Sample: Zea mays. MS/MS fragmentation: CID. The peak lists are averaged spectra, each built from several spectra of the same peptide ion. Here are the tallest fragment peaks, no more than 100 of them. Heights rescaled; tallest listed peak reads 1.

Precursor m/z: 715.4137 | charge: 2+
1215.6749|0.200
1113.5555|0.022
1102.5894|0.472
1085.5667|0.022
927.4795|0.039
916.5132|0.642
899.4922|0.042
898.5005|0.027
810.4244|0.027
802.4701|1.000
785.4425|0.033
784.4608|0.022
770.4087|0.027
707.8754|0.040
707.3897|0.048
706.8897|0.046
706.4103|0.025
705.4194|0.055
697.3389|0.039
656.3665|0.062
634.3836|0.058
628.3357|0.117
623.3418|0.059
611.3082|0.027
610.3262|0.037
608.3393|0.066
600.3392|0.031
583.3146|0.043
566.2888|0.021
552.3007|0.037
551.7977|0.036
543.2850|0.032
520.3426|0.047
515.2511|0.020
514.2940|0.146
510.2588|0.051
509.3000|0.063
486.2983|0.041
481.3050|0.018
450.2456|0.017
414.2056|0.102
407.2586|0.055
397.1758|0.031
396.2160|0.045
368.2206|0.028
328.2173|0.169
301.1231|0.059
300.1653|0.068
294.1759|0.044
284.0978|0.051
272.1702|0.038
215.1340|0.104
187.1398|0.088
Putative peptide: TIIWNPANILFK
Estimated probability: 0.99
Not ruled out: none
Chemical formula: C70H108N16O16; Theoretical neutral mass: 1428.8129 Da; Share of listed intensity explained: 88%
Explained peaks: y2 (294.1759), y3 (407.2586), y4 (520.3426), y5 (634.3836), y6 (705.4194), y7 (802.4701), y8 (916.5132), y9 (1102.5894), y9²⁺ (551.7977), y10 (1215.6749), y10²⁺ (608.3393), b2 (215.1340), b3 (328.2173), b4 (514.2940), b5 (628.3357), y7-NH3 (785.4425), y8-NH3 (899.4922), y8-NH3²⁺ (450.2456), y9-NH3 (1085.5667), y9-NH3²⁺ (543.2850), y11-NH3²⁺ (656.3665), b5-H2O (610.3262), b5-NH3 (611.3082), a2 (187.1398), a4 (486.2983), a5 (600.3392), parent-NH3²⁺ (706.8897), IW-CO internal (272.1702), IW internal (300.1653), WN internal (301.1231), PANI internal (396.2160), NPAN internal (397.1758), IWN internal (414.2056), PANIL internal (509.3000), y9²⁺ iso1 (552.3007), parent-NH3²⁺ iso1 (707.3897)